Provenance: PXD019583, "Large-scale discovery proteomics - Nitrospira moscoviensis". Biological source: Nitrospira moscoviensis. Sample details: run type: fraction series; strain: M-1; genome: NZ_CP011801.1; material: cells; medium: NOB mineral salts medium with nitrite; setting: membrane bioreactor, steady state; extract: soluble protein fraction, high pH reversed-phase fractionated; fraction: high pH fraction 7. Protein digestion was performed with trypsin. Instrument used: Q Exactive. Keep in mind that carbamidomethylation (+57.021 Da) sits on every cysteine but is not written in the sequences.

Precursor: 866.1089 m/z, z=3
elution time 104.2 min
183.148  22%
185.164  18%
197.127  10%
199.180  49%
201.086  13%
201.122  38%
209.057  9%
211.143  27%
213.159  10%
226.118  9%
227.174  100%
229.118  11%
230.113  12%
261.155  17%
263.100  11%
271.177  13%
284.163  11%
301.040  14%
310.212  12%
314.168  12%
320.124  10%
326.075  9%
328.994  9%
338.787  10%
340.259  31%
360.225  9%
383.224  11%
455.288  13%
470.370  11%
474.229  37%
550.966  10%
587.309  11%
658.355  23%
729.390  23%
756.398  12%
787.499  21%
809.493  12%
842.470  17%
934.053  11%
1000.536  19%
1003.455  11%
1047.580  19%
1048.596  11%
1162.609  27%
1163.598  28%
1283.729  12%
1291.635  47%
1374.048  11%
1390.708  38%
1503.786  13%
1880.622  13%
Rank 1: SLVTQPILYGFDFDGTLAALSPDR
Confidence: 90%
PTMs: none; Monoisotopic mass: 2595.3221 Da; Precursor mass error: -6.6 ppm; Share of listed intensity explained: 19%; Cleavages seen: 7 of 23; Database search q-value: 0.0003; Protein's organism: Nitrospira moscoviensis; Order not fixed by the main ion series: S1-L2, V3-D14, G15-T16, S21-R24
Matched peaks:
201.12  b2
383.22  b4-H2O
474.23  y4
587.31  y5
658.36  y6
729.39  y7
842.47  y8
1000.54  y10